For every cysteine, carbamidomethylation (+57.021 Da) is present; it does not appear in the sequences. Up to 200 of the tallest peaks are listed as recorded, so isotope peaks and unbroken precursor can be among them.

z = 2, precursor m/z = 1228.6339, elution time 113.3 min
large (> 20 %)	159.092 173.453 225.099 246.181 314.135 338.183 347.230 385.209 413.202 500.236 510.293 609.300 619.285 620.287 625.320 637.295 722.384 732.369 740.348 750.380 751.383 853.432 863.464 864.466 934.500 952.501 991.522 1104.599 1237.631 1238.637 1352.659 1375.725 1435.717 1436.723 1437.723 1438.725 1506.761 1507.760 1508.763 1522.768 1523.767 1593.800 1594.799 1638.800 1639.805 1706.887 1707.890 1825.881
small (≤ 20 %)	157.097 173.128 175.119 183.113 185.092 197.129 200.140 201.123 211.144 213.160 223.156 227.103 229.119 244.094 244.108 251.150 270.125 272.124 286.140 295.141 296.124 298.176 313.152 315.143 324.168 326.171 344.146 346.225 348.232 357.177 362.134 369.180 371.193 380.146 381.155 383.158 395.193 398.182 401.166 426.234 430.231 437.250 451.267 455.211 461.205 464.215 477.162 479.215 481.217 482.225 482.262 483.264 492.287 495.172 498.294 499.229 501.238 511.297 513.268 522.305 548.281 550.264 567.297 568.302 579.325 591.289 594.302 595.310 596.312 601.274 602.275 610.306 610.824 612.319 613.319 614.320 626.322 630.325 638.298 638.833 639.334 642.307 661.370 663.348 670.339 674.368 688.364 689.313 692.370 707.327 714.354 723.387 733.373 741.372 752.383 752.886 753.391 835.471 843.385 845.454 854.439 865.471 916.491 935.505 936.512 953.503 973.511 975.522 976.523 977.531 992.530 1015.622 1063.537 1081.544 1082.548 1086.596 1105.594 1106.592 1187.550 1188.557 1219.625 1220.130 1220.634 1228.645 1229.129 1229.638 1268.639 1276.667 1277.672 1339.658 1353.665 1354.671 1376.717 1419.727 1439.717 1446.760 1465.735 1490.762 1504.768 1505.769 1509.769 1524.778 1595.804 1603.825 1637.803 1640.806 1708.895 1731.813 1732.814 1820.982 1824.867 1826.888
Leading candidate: SPEVSHILAGIN[Deamidated]GVEVLDDYTVK, secure
Modifications: deamidation on N12 | Elemental formula: C109H174N26O38 | Mass error: +2.0 ppm | Bond coverage: 20 of 22 | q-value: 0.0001 | Protein's organism: Fusobacterium nucleatum | Precursor neutral mass: 2455.253 Da | Order not shown by the fragments: S1-P2, V22-K23
Peaks accounted for:
  157.097 a2
  173.128 int. TV-CO
  183.113 int. TV-H2O
  185.092 b2
  201.123 int. TV
  213.160 int. VL
  223.156 int. HI-CO
  225.099 int. SH
  227.103 int. PE
  229.119 int. EV
  246.181 y2
  251.150 int. HI
  272.124 int. N[Deamidated]GV
  286.140 a3
  296.124 b3-H2O
  314.135 b3
  324.168 int. VSH
  326.171 int. PEV
  338.183 int. SHI
  344.146 int. LDD
  347.230 y3
  348.232 y3 isotope
  357.177 int. AGIN[Deamidated]
  362.134 int. DYT-H2O
  380.146 int. DYT
  385.209 a4
  395.193 b4-H2O
  401.166 int. N[Deamidated]GVE
  413.202 b4
  437.250 int. VSHI
  451.267 int. SHIL
  479.215 int. DYTV
  482.225 b5-H2O
  492.287 y4-H2O
  495.172 int. DDYT
  500.236 b5
  501.238 b5 isotope
  510.293 y4
  511.297 y4 isotope
  550.264 int. PEVSH
  609.300 a6
  610.306 a6 isotope
  619.285 b6-H2O
  620.287 b6-H2O isotope
  625.320 y5
  626.322 y5 isotope
  637.295 b6
  638.298 b6 isotope
  638.833 b13++
  639.334 b13++ isotope
  663.348 int. PEVSHI
  688.364 b14++
  722.384 a7
  723.387 a7 isotope
  732.369 b7-H2O
  733.373 b7-H2O isotope
  740.348 y6
  750.380 b7
  751.383 b7 isotope
  752.383 b7 2nd isotope
  752.886 b15++
  753.391 b15++ isotope
  835.471 a8
  845.454 b8-H2O
  853.432 y7
  854.439 y7 isotope
  863.464 b8
  864.466 b8 isotope
  865.471 b8 2nd isotope
  934.500 b9
  935.505 b9 isotope
  936.512 b9 2nd isotope
  952.501 y8
  953.503 y8 isotope
  973.511 b10-H2O
  991.522 b10
  992.530 b10 isotope
  1063.537 y9-H2O
  1081.544 y9
  1082.548 y9 isotope
  1086.596 b11-H2O
  1104.599 b11
  1105.594 b11 isotope
  1106.592 b11 2nd isotope
  1219.625 b12
  1220.634 b12 isotope
  1237.631 y11
  1238.637 y11 isotope
  1276.667 b13
  1277.672 b13 isotope
  1352.659 y12
  1353.665 y12 isotope
  1354.671 y12 2nd isotope
  1375.725 b14
  1376.717 b14 isotope
  1465.735 y13
  1504.768 b15
  1505.769 b15 isotope
  1522.768 y14
  1523.767 y14 isotope
  1524.778 y14 2nd isotope
  1593.800 y15
  1594.799 y15 isotope
  1595.804 y15 2nd isotope
  1603.825 b16
  1706.887 y16
  1707.890 y16 isotope
  1708.895 y16 2nd isotope

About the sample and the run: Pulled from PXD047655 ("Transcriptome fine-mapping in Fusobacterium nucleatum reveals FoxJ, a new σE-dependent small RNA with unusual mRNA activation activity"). Origin (species): Fusobacterium nucleatum subsp. nucleatum ATCC 23726. Experimental condition: strain: ATCC 23726; material: cells; genome: NZ_CP028109.1. The digest was prepared with trypsin. Data were collected with HCD fragmentation on Orbitrap Fusion.